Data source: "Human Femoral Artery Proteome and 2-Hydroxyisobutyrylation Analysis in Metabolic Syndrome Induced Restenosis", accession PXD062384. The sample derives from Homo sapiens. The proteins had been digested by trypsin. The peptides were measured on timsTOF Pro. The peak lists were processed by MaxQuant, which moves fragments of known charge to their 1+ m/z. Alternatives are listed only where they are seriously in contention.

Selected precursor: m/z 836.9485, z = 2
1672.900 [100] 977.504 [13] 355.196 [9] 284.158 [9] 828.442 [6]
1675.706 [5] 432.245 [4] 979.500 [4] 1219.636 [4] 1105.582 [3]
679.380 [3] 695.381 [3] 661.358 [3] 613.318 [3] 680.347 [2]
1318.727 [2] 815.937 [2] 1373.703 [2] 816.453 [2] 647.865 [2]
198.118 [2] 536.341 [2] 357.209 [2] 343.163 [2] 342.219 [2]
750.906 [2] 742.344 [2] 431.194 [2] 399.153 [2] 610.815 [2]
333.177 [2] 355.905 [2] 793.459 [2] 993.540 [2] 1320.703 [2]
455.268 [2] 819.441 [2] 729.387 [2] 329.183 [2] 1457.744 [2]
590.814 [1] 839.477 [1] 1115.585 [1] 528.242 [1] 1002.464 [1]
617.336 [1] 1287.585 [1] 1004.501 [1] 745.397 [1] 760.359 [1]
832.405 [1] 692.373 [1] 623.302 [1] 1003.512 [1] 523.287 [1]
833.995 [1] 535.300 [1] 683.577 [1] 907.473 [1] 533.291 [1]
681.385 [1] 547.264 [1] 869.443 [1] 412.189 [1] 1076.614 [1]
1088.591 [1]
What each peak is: 333.177 (y3 +DAK), 432.245 (y4 +V), 533.291 (y5 +T), 977.504 (y9), 1105.582 (y10 +K), 1219.636 (y11 +N), 695.381 (y13++ +AV), 284.158 (b3 +[+26.0157]-TGV), 355.196 (b4 +A), 793.459 (b8), 993.540 (b10 +AE), 679.380 (b7-NH3), 828.442 (precursor-NH3++), 1672.900 (precursor)
Proposed peptides:
1. [+26.0157]-TGVAVNKPAEFTVDAK (confidence 85%)
Share of listed intensity explained: 64% | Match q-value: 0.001 | Source protein: Filamin-A (FLNA, P21333) | Position in protein: 685-700 | Protein's organism: Homo sapiens